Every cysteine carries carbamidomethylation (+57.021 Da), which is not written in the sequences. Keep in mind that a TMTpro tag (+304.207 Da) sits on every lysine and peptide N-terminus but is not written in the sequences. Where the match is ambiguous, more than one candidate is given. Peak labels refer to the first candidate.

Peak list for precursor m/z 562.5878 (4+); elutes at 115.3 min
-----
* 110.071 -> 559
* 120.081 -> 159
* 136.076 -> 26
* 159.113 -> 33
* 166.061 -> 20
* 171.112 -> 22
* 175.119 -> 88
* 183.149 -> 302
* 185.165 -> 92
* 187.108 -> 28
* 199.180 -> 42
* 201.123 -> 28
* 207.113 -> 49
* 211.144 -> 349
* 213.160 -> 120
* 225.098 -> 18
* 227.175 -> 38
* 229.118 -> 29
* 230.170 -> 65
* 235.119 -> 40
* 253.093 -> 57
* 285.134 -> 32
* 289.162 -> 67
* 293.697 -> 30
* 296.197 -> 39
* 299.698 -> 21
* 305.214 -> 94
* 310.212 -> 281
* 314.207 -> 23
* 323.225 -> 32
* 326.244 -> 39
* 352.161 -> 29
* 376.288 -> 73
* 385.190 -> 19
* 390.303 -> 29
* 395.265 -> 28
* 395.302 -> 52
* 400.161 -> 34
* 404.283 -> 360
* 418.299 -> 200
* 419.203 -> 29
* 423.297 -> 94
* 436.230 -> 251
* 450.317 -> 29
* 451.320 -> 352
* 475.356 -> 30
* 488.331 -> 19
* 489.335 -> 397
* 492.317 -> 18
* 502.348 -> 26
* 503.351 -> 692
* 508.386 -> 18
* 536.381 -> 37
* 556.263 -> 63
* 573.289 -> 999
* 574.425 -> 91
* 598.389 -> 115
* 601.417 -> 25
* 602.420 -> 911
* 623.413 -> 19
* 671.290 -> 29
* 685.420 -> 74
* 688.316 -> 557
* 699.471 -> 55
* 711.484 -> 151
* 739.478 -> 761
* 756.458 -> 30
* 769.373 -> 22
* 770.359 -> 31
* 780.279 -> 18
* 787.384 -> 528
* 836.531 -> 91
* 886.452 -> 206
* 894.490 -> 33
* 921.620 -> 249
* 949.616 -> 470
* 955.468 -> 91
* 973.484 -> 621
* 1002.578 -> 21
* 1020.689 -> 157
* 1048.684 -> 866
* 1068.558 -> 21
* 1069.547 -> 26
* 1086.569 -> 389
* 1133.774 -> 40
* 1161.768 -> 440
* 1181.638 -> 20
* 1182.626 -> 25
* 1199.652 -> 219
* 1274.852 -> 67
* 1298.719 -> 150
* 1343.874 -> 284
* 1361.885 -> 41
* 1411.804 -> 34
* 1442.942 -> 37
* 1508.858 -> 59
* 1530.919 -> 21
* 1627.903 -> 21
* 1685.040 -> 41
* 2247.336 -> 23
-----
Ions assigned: 175.12: y(1)+, 289.16: y(2)+, 436.23: y(3)+, 573.29: y(4)+, 688.32: y(5)+, 787.38: y(6)+, 886.45: y(7)+, 973.48: y(8)+, 1086.57: y(9)+, 1199.65: y(10)+, 1298.72: y(11)+, 1411.80: y(12)+, 1508.86: y(13)+, 404.28: b(1)+, 503.35: b(2)+, 602.42: b(3)+, 739.48: b(4)+, 836.53: b(5)+, 949.62: b(6)+, 1048.68: b(7)+, 1161.77: b(8)+, 1274.85: b(9)+, 1361.89: b(10)+, 419.20: y(3)-NH3+, 556.26: y(4)-NH3+, 671.29: y(5)-NH3+, 769.37: y(6)-H2O+, 770.36: y(6)-NH3+, 385.19: y(6)-H2O++, 955.47: y(8)-H2O+, 1068.56: y(9)-H2O+, 1069.55: y(9)-NH3+, 1181.64: y(10)-H2O+, 1182.63: y(10)-NH3+, 1627.90: y(14)-H2O+, 1343.87: b(10)-H2O+, 1442.94: b(11)-H2O+, 376.29: a(1)+, 475.36: a(2)+, 574.43: a(3)+, 711.48: a(4)+, 921.62: a(6)+, 1020.69: a(7)+, 1133.77: a(8)+, 2247.34: p+, 159.11: internal SV-CO, 183.15: internal PL-CO, 185.17: internal LV-CO, 187.11: internal SV, 199.18: internal LL-CO, 201.12: internal LS, 211.14: internal PL, 213.16: internal LV, 225.10: internal DH-CO, 227.18: internal LL, 235.12: internal HP, 253.09: internal DH, 285.13: internal HF, 296.20: internal LLS-H2O, 310.21: internal PLV, 314.21: internal LLS, 326.24: internal LVL, 352.16: internal VDH, 400.16: internal DHF, 423.30: internal PLVL, 536.38: internal PLVLL, 623.41: internal PLVLLS, 110.07: imm(H), 120.08: imm(F), 305.21: whole tag
Possible peptides:
* VVVHPLVLLSVVDHFNR, 0.99
Monoisotopic mass: 2246.3224 Da | Matched intensity: 87% | Cleavages seen: 16 of 16 | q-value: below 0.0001 | Source protein: 26S proteasome non-ATPase regulatory subunit 7 (Psmd7, P26516) | Protein's organism: Mus musculus

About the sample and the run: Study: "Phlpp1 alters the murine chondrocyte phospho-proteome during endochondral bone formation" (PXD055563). The sample originates from Mus musculus. Sample conditions: material: chondrocytes; extract: total protein (unenriched); fraction: 06. The protease used was trypsin. The experiment used Orbitrap Fusion Lumos as its mass spectrometer.